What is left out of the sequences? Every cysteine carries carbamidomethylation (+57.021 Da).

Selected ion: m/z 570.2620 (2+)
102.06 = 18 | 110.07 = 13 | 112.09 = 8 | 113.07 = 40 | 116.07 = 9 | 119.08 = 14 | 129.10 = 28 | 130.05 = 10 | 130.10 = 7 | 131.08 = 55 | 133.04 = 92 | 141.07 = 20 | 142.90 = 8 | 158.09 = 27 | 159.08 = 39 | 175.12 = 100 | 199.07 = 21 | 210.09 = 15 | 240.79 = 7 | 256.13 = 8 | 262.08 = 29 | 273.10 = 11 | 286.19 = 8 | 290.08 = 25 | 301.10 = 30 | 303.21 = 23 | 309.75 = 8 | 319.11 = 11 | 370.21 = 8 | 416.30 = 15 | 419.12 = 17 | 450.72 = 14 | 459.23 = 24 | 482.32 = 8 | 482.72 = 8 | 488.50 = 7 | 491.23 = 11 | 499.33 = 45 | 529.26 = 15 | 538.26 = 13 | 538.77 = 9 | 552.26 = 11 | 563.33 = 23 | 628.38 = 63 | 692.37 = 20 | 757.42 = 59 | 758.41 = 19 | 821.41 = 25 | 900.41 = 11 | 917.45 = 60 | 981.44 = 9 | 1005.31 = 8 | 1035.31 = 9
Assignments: y1 (175.12), y2 (303.21), y3 (416.30), y4 (563.33), y5 (692.37), y6 (821.41), y7 (981.44), y7(2+) (491.23), b2 (159.08), b3 (319.11), y1-NH3 (158.09), y2-NH3 (286.19), y4-CH4SO (499.33), y5-CH4SO (628.38), y6-CH4SO (757.42), y7-CH4SO (917.45), y7-CH4SO(2+) (459.23), y7-NH3(2+) (482.72), b2-H2O (141.07), b3-H2O (301.10), a2 (131.08), precursor-CH4SO(2+) (538.26), CEE internal (419.12), imm. E (102.06), imm. R-NH3 (112.09), imm. C(cam) (133.04)
Suggested sequence: GTCEEM[Oxidation]IKR 0.50; GTCEEM[Oxidation]LKR 0.50
Precursor neutral mass: 1138.509 Da

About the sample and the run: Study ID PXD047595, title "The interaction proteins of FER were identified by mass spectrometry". Sample organism: Arabidopsis thaliana. Experimental condition: genotype: FER-GFP transgenic; treatment: FER-GFP pull-down. For digestion, trypsin was used. For these measurements the instrument was Q Exactive Plus and fragmentation was done by HCD.